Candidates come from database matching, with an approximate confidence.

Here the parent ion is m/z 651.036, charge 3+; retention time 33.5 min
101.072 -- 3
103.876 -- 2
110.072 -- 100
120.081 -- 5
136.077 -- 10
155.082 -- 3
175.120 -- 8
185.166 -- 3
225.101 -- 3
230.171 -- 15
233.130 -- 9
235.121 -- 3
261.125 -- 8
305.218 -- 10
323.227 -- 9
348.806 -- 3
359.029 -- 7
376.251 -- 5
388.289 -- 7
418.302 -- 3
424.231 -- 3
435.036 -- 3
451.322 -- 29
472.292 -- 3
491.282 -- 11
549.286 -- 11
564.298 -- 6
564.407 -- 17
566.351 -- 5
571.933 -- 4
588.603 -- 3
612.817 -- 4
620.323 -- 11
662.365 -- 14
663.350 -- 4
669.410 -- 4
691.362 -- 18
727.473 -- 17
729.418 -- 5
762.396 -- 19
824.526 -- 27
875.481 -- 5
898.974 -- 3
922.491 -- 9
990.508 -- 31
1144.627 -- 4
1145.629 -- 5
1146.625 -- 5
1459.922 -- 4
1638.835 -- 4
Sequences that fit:
- [+304.2071]-ADEAALDHPYLK[+304.2071] | 99%
Mods: a TMTpro tag on the N-terminus and a TMTpro tag on K12
Chemical formula: C76[13C]14H141N17[15N]4O26
Explained intensity: 66%
Bonds covered: 11 of 11
Protein's organism: Mus musculus
Precursor neutral mass: 1950.086 Da
Order not fixed by the main ion series: none
Interpreted peaks:
110.07  immonium H
136.08  immonium Y
233.13  internal PY-CO
235.12  internal HP
261.13  internal PY
305.22  tag ion
376.25  b1
451.32  y1
491.28  b2
564.41  y2
612.82  b9^2
620.32  b3
691.36  b4
727.47  y3
762.40  b5
824.53  y4
875.48  b6
990.51  b7

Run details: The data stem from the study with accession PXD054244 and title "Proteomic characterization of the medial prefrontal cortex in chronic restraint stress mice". Taxonomy: Mus musculus. Conditions of this sample: material: medial prefrontal cortex. The proteins had been digested by trypsin. Instrument: Orbitrap Fusion Lumos.